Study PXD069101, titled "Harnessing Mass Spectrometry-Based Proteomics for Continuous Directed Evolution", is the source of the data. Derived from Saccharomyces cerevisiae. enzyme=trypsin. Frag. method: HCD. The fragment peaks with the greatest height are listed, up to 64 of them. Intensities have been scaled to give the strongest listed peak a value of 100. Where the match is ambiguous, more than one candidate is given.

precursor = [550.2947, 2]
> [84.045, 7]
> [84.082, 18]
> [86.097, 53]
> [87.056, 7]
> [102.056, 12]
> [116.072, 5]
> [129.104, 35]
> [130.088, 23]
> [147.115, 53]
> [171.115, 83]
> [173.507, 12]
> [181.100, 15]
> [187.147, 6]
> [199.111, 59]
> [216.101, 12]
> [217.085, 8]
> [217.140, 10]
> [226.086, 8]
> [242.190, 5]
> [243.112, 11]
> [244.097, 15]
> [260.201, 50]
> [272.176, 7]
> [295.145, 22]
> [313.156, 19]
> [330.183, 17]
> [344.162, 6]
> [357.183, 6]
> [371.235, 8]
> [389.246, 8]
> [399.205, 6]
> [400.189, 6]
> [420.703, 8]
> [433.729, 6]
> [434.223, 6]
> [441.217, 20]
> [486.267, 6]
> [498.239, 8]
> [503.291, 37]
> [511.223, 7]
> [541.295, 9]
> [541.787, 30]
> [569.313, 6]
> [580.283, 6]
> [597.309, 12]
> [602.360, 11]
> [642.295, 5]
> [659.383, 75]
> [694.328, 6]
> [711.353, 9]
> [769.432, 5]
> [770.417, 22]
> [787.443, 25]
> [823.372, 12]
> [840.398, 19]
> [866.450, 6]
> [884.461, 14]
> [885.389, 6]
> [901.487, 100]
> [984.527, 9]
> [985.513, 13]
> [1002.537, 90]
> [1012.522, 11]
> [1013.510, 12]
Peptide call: PTNQGVNELK (0.90)
Modified residues: none | Molecular formula: C46H78N14O17 | Calculated mass: 1098.5669 Da | Precursor error: +7.2 ppm | Share of listed intensity explained: 89% | Measured neutral mass: 1098.575 Da | Stretches of unproven order: none
Explained peaks:
> [84.045, 7] [immonium E-H2O]
> [84.082, 18] [immonium K-NH3]
> [86.097, 53] [immonium L/I]
> [87.056, 7] [immonium N]
> [102.056, 12] [immonium E]
> [116.072, 5] [?]
> [129.104, 35] [y1-H2O]
> [130.088, 23] [y1-NH3]
> [147.115, 53] [y1]
> [171.115, 83] [a2]
> [173.507, 12] [?]
> [181.100, 15] [b2-H2O]
> [187.147, 6] [?]
> [199.111, 59] [b2]
> [216.101, 12] [internal TN]
> [217.085, 8] [?]
> [217.140, 10] [?]
> [226.086, 8] [internal NE-H2O]
> [242.190, 5] [y2-H2O]
> [243.112, 11] [internal NQ]
> [244.097, 15] [internal NE]
> [260.201, 50] [y2]
> [272.176, 7] [?]
> [295.145, 22] [b3-H2O]
> [313.156, 19] [b3]
> [330.183, 17] [?]
> [344.162, 6] [internal TNQ]
> [357.183, 6] [internal NEL]
> [371.235, 8] [y3-H2O]
> [389.246, 8] [y3]
> [399.205, 6] [internal NQGV]
> [400.189, 6] [internal GVNE]
> [420.703, 8] [?]
> [433.729, 6] [?]
> [434.223, 6] [?]
> [441.217, 20] [b4]
> [486.267, 6] [y4-NH3]
> [498.239, 8] [b5]
> [503.291, 37] [y4]
> [511.223, 7] [?]
> [541.295, 9] [precursor-H2O 2+]
> [541.787, 30] [precursor-NH3 2+]
> [569.313, 6] [a6]
> [580.283, 6] [b6-NH3]
> [597.309, 12] [b6]
> [602.360, 11] [y5]
> [642.295, 5] [?]
> [659.383, 75] [y6]
> [694.328, 6] [b7-NH3]
> [711.353, 9] [b7]
> [769.432, 5] [y7-H2O]
> [770.417, 22] [y7-NH3]
> [787.443, 25] [y7]
> [823.372, 12] [b8-NH3]
> [840.398, 19] [b8]
> [866.450, 6] [?]
> [884.461, 14] [y8-NH3]
> [885.389, 6] [?]
> [901.487, 100] [y8]
> [984.527, 9] [y9-H2O]
> [985.513, 13] [y9-NH3]
> [1002.537, 90] [y9]
> [1012.522, 11] [?]
> [1013.510, 12] [?]